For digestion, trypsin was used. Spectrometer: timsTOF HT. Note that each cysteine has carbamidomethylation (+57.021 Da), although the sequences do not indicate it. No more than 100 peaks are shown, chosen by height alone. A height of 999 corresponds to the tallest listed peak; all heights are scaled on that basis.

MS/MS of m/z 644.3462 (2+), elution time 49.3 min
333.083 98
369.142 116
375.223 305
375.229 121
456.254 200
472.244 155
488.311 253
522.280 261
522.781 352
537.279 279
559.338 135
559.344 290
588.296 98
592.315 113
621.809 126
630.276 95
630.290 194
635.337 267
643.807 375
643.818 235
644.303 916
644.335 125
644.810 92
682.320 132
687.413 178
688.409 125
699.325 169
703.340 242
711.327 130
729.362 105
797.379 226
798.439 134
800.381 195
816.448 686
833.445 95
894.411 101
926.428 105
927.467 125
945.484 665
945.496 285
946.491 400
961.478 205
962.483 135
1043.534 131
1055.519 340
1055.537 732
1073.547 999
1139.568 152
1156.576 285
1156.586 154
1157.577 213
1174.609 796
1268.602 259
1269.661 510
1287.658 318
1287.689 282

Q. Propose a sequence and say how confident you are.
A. LTQEEQALLDK, probability 99%

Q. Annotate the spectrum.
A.
375.22: y3+
488.31: y4+
559.34: y5+
687.41: y6+
816.45: y7+
945.48: y8+
1073.55: y9+
537.28: y9++
1174.61: y10+
472.24: b4+
800.38: b7+
798.44: y7-H2O+
927.47: y8-H2O+
1055.54: y9-H2O+
1156.59: y10-H2O+
711.33: b6-H2O+
635.34: precursor-H2O++
1287.69: precursor+
946.49: y8+ M+1

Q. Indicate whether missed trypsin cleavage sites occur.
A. Zero.

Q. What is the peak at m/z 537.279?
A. The signal at m/z 537.279 corresponds to y9++, namely the last 9 residues (QEEQALLDK), charge 2+.

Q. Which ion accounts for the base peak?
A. At m/z 1073.547: y9+, corresponding to the last 9 residues (QEEQALLDK), charge 1+.

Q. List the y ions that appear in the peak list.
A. y3, y4, y5, y6, y7, y8, y9 and y10.